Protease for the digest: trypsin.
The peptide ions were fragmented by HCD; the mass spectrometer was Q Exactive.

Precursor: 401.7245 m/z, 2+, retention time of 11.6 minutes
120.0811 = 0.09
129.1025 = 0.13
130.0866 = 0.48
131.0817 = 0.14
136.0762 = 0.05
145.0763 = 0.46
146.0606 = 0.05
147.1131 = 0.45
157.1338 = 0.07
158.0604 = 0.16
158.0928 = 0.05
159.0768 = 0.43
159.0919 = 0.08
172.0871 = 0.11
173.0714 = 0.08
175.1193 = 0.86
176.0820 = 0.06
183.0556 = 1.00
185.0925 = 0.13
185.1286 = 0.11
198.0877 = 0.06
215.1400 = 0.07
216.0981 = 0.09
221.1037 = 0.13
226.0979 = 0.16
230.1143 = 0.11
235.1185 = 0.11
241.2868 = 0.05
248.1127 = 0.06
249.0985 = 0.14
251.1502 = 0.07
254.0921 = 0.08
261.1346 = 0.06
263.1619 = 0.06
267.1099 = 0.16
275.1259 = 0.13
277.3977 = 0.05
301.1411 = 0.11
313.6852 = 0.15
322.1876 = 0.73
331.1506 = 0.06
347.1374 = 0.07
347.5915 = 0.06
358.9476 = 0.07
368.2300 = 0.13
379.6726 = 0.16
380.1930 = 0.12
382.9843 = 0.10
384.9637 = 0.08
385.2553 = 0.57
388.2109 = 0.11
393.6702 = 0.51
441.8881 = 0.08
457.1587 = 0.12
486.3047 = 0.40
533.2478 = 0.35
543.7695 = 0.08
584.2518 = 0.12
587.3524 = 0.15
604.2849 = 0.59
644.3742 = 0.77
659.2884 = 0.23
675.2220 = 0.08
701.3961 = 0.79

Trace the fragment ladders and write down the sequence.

The precursor's neutral mass is 801.434 Da, given m/z 401.7245 and charge 2+.

Beginning at water plus a proton (19.018), read the y ions from the C-terminus:
y1 175.1193: +156.1015 = R
y3 385.2553: +210.1360 = a gap, perhaps L/I + P
y4 486.3047: +101.0494 = T
y5 587.3524: +101.0477 = T
y6 644.3742: +57.0218 = G
y7 701.3961: +57.0219 = G
Remainder from the last y ion to MH+: 101.05 = T

With a proton (1.007) as the starting point, the b ladder from the N-terminus reads:
b2 159.0768: +158.0695 = a gap, perhaps A + S, or G + T
b3 216.0981: +57.0213 = G

The steps fix TGGTT[210.1360 Da]R, where a mass stands for residues that they leave open.

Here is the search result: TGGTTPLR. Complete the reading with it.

PL weighs 210.137, for the gap of 210.1360.
The whole peptide comes to 801.434 Da, against 801.434 measured.

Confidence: high
What each peak is: 131.0817 -> a2; 158.0928 -> y1-17; 159.0768 -> b2; 175.1193 -> y1; 198.0877 -> b3-18; 216.0981 -> b3; 313.6852 -> y6-18(2+); 368.2300 -> y3-17; 385.2553 -> y3; 486.3047 -> y4; 587.3524 -> y5; 644.3742 -> y6; 701.3961 -> y7